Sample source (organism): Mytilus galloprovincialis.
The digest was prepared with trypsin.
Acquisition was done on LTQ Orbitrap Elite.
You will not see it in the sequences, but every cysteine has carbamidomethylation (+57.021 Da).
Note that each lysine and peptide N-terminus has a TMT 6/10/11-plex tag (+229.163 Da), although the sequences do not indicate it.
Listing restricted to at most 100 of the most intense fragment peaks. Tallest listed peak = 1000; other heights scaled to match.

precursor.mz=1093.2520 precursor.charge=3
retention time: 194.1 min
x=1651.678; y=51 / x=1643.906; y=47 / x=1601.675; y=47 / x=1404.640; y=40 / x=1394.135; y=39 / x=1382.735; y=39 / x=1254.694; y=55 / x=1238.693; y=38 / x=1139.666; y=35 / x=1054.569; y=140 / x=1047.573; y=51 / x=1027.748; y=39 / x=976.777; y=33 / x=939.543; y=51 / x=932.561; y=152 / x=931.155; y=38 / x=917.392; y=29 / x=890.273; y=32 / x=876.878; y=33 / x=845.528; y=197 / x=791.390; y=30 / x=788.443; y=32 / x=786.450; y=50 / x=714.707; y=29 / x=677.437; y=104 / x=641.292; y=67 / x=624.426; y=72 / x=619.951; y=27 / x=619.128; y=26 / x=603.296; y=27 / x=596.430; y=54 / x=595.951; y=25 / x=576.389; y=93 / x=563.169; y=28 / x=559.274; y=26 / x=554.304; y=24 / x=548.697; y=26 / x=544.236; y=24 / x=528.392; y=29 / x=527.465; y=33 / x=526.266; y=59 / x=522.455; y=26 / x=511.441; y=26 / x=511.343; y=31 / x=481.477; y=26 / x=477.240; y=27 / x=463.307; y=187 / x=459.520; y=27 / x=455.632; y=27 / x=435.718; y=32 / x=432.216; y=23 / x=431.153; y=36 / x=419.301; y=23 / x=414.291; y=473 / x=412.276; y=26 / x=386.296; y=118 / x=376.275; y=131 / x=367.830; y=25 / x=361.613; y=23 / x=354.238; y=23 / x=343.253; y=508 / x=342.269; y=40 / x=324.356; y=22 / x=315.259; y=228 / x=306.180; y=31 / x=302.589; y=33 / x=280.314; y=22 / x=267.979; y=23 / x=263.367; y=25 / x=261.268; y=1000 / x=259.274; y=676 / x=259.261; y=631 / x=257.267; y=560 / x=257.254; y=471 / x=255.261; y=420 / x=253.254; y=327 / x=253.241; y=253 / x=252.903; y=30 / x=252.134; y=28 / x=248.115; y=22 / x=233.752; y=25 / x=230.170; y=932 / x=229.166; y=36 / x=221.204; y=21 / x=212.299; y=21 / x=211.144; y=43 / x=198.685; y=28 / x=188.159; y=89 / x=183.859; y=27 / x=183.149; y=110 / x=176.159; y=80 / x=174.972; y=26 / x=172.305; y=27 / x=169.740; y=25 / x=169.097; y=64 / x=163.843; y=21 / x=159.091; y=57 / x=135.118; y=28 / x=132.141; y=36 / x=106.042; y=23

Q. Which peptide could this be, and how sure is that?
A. LAPIWEDLAKEFDEDDSPATISK [almost certain, 99%]

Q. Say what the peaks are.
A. whole tag 230.170, b1 343.253, b2 414.291, a1 315.259, y6 845.528, y2 463.307, y7 932.561, b7 1054.569, y1 376.275, a2 386.296, y4 677.437, y3 576.389, b4 624.426, internal PIWED 641.292, internal PIWE 526.266, W immonium 159.091, a4 596.430, y8 1047.573, b6 939.543, b9 1238.693, internal WED 431.153, b3 511.343, internal IWED 544.236